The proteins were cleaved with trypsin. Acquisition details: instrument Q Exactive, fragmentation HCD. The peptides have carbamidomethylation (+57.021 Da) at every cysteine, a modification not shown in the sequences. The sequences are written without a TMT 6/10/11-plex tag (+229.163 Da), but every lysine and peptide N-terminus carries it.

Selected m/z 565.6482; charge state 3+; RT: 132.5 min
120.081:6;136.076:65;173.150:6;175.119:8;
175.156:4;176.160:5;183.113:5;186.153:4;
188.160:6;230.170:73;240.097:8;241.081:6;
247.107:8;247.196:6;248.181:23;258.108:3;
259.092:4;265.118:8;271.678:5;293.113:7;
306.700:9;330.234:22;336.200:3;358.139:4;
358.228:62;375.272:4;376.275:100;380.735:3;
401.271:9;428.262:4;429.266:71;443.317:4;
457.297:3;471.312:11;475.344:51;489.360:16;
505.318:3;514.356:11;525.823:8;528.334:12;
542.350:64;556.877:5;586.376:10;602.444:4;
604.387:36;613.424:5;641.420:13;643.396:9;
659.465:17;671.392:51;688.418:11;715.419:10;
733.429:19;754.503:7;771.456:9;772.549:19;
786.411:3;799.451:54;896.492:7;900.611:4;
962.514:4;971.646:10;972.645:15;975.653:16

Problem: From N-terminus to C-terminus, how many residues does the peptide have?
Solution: 10 amino acid residues.

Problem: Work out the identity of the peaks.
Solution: y1 = 376.275; y2 = 475.344; y3 = 604.387; y4 = 733.429; y5 = 896.492; b1 = 358.228; b2 = 429.266; b3 = 542.350; b4 = 671.392; b5 = 799.451; b6 = 962.514; y3-H2O = 586.376; y4-H2O = 715.419; a1 = 330.234; a2 = 401.271; a3 = 514.356; a4 = 643.396; a5 = 771.456; internal EQ-H2O = 240.097; internal EE-H2O = 241.081; internal EQ = 258.108; internal EE = 259.092; internal YE-CO = 265.118; internal YE = 293.113; Imm-Y = 136.076; intact tag = 230.170

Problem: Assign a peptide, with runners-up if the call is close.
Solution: QALEQYEEVK
Assignment confidence: 0.99

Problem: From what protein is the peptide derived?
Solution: Switch-associated protein 70 (SWAP70, Q9UH65), residues 512 to 521.

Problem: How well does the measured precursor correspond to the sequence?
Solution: Compared with the calculated m/z (565.6504), the error amounts to -3.8 ppm.